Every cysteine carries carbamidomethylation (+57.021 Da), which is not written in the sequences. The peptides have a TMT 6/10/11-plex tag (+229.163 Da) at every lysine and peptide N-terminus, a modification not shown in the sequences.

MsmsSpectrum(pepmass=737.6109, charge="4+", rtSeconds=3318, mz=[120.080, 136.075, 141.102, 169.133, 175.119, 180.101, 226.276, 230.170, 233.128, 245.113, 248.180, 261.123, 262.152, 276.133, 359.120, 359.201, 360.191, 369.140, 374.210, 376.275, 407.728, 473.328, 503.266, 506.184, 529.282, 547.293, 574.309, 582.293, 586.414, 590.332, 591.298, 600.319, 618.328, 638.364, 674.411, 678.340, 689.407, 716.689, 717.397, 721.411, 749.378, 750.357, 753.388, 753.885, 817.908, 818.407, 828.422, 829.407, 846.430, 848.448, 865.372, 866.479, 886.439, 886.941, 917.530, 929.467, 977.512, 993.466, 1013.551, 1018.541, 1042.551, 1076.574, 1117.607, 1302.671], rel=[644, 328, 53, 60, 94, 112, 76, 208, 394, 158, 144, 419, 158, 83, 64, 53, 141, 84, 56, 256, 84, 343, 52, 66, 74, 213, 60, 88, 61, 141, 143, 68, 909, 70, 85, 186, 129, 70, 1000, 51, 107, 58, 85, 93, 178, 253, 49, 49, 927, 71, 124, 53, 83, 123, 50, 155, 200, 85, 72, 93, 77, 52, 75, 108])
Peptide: DTTAVPYVFQDDPYLM[Oxidation]PASSLESR - confident
Calculated mass: 2946.4160 Da; Error: -0.5 ppm; Share of listed intensity explained: 67%; Cleavages seen: 11 of 23; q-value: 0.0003; Protein: Small ribosomal subunit protein mS39 (PTCD3, Q96EY7); Position in protein: 81-104
Fragment matches:
- 120.080: Imm-F
- 136.075: Imm-Y
- 175.119: y1
- 230.170: cleaved tag
- 233.128: PY-CO internal
- 261.123: PY internal
- 262.152: y2
- 276.133: FQ internal
- 359.120: QDD internal
- 360.191: VPY internal
- 374.210: PYL internal
- 506.184: FQDD internal
- 529.282: b3-H2O
- 547.293: b3
- 590.332: a4
- 600.319: b4-H2O
- 618.328: b4
- 678.340: y6
- 689.407: a5
- 717.397: b5
- 749.378: y7
- 828.422: y8-H2O
- 829.407: y8-NH3
- 846.430: y8
- 929.467: y9-CH4SO
- 977.512: b7
- 993.466: y9
- 1042.551: y10-CH4SO
- 1076.574: b8
- 1302.671: y12-CH4SO

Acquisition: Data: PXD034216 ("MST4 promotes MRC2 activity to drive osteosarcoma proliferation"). Derived from Homo sapiens. Sample details: strain: SaOS-2; material: osteosarcoma cells; tmt mix: MST4 overexpression and empty vector control, three replicates each. Cleaved with trypsin. Run on Orbitrap Fusion, fragmented with HCD.